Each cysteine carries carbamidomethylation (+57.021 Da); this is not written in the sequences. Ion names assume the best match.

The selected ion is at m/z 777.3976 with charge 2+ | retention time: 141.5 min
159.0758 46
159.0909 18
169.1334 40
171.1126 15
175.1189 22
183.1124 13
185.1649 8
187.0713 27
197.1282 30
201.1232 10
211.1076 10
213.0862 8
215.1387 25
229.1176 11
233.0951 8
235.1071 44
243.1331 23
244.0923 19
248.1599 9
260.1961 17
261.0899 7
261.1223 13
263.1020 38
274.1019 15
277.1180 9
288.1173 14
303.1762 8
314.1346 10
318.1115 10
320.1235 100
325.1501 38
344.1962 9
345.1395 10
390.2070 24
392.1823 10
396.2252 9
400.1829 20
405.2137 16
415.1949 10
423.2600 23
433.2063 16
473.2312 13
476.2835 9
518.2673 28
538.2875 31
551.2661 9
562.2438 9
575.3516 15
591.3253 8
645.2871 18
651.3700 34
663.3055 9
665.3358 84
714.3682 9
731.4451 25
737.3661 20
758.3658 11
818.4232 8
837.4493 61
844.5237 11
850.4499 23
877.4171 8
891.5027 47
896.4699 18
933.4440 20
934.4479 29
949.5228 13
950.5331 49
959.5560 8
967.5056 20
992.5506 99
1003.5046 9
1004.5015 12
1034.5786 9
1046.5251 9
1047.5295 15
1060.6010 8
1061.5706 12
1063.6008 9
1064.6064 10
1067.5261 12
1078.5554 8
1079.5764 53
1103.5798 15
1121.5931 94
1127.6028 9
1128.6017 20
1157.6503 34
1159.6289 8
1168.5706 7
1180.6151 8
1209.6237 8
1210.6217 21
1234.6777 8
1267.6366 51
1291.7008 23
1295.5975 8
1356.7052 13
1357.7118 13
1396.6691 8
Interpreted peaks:
175.1189 → y1+
303.1762 → y2+
390.2070 → y3+
518.2673 → y4+
665.3358 → y5+
891.5027 → y7+
992.5506 → y8+
1121.5931 → y9+
1234.6777 → y10+
1291.7008 → y11+
263.1020 → b2+
320.1235 → b3+
433.2063 → b4+
562.2438 → b5+
1103.5798 → y9-H2O+
415.1949 → b4-H2O+
645.2871 → b6-H2O+
758.3658 → b7-H2O+
235.1071 → a2+
405.2137 → a4+
Matches:
  DFGLETILFQSQR | 90%
Modified residues: none; Cleavages seen: 10 of 12; Organism: Aquifex aeolicus; Observed mass: 1552.781 Da; Order not shown by the fragments: D1-F2

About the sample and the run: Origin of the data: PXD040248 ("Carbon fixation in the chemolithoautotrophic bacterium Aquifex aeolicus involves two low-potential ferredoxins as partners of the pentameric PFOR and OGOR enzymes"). The sample material stems from Aquifex aeolicus. The sample: strain: VF5; material: cells; medium: SME mineral medium with thiosulfate under H2/CO2; time: late exponential phase; extract: total protein extract (5% SDS), S-Trap digestion. For digestion, trypsin was used. Which instrument and fragmentation? Q Exactive and HCD.